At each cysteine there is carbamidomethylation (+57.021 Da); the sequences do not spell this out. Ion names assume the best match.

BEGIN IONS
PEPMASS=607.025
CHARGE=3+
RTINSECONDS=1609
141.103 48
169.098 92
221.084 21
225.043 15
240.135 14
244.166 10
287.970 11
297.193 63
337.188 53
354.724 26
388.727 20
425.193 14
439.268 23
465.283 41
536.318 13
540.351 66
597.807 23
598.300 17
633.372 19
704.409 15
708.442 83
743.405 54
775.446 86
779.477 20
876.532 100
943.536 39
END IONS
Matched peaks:
- y2 +PK, 244.166
- y5 +PAK, 540.351
- y7 +PA, 708.442
- y7^2, 354.724
- y8 +A, 779.477
- y9 +P, 876.532
- b3 +KPA, 297.193
- b5 +AA, 439.268
- b6 +P, 536.318
- b8 +AP, 704.409
- b9 +A, 775.446
- b11 +PA, 943.536
- PA-CO internal, 141.103
- PA internal, 169.098
- PAA internal, 240.135
- APAP internal, 337.188
- PAPAK internal, 465.283
Hits:
1. KPAAAPAPAPAPAPAPAKPK (confidence 0.99)
Modified residues: none | Molecular formula: C85H139N23O21 | Share of listed intensity explained: 80% | Bond coverage: 10 of 19 | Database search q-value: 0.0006 | Protein match: Myosin light chain 1/3, skeletal muscle isoform (Myl1, P05977) | Protein positions: 9-28 | Neutral mass: 1818.053 Da

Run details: The specimen is from Mus musculus. Conditions of this sample: material: soleus muscle fiber sarcoplasm, laser-microdissected; extract: tryptic digest. Digestion was done with trypsin. Acquisition was done on Q Exactive.